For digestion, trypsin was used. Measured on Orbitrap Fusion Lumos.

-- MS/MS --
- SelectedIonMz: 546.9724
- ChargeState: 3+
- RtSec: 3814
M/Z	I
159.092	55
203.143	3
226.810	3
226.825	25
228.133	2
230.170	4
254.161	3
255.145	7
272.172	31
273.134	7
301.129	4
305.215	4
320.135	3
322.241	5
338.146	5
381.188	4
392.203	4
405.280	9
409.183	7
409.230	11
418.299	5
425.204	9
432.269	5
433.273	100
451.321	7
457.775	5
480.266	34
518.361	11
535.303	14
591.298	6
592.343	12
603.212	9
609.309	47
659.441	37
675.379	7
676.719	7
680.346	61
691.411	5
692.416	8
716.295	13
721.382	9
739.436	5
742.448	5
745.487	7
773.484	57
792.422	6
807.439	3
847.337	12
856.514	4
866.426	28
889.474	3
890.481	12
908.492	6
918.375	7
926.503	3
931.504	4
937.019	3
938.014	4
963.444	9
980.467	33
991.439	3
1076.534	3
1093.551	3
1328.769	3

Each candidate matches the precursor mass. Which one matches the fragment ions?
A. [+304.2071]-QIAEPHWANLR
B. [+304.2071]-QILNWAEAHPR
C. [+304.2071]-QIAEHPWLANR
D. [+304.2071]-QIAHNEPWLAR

B

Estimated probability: 99%
Labelled peaks:
159.092,Imm-W
228.133,internal LN
254.161,y2-H2O
255.145,y2-NH3
272.172,y2
273.134,internal NW-CO
301.129,internal NW
305.215,cleaved tag
320.135,internal EAH-H2O
338.146,internal EAH
392.203,y3-NH3
405.280,a1
409.183,internal AEAH
409.230,y3
425.204,y7-NH3²⁺
433.273,b1
480.266,y4
518.361,a2
591.298,y5-H2O
609.309,y5
659.441,b3
680.346,y6
745.487,a4
773.484,b4
866.426,y7
963.444,y8-NH3
980.467,y8
1076.534,y9-NH3
1093.551,y9